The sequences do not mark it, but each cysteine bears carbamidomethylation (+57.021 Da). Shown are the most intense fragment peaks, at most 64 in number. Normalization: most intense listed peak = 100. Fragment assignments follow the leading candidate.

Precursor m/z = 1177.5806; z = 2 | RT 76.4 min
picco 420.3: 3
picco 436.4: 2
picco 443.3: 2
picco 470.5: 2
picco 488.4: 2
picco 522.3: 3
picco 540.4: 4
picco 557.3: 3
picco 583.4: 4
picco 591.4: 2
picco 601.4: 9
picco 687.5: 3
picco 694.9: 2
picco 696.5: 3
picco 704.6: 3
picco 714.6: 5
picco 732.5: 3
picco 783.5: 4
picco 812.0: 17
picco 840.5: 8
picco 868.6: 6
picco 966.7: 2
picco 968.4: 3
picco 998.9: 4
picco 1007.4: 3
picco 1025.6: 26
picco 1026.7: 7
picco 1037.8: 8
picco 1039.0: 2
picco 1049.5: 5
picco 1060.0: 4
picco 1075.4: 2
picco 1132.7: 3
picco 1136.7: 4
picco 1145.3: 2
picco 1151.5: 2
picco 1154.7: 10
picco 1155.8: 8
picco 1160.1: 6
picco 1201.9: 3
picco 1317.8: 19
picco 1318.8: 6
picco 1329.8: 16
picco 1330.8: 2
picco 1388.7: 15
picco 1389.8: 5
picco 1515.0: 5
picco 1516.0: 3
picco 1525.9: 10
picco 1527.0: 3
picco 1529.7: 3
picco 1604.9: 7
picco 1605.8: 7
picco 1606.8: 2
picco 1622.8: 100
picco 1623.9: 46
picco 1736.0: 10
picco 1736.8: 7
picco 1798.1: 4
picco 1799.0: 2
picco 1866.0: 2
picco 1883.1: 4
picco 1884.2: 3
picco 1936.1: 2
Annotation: 420.3 is y4, 540.4 is y5-NH3, 557.3 is y5, 591.4 is a6, 601.4 is b6-H2O, 694.9 is y13^2+, 704.6 is a7, 714.6 is b7-H2O, 732.5 is b7, 783.5 is y7, 812.0 is y15^2+, 840.5 is y8, 868.6 is y16^2+, 966.7 is b9, 998.9 is y18^2+, 1025.6 is y10, 1026.7 is y10 iso1, 1037.8 is b10, 1136.7 is y11-H2O, 1154.7 is y11, 1155.8 is y11 iso1, 1317.8 is y12, 1318.8 is y12 iso1, 1329.8 is b12, 1330.8 is b12 iso1, 1388.7 is y13, 1389.8 is y13 iso1, 1515.0 is b14, 1516.0 is b14 iso1, 1525.9 is y14, 1527.0 is y14 iso1, 1604.9 is y15-H2O, 1622.8 is y15, 1623.9 is y15 iso1, 1736.0 is y16, 1798.1 is b17, 1799.0 is b17 iso1, 1866.0 is y17-NH3, 1883.1 is y17, 1884.2 is y17 iso1
Candidate: SGLTLFLPHAYEGQGPEHSSAR (very high)
PTMs: none
Chemical formula: C104H156N30O33
Matched intensity: 84%
Species: Staphylococcus aureus
Observed mass: 2353.147 Da
Stretches of unproven order: S1-T4, G13-Q14, P16-E17, S19-R22

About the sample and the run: Species sampled: Staphylococcus aureus subsp. aureus str. Newman. The sample: strain: Newman; material: cells; medium: chemically defined medium without methionine; treatment: methionine addition after methionine deprivation; dose: 10 mM methionine; time: 60 min after methionine addition; method: Orbitrap Elite, label-free. The digesting enzyme was trypsin. Fragmentation: CID. Fragment tolerance: 0.5 m/z.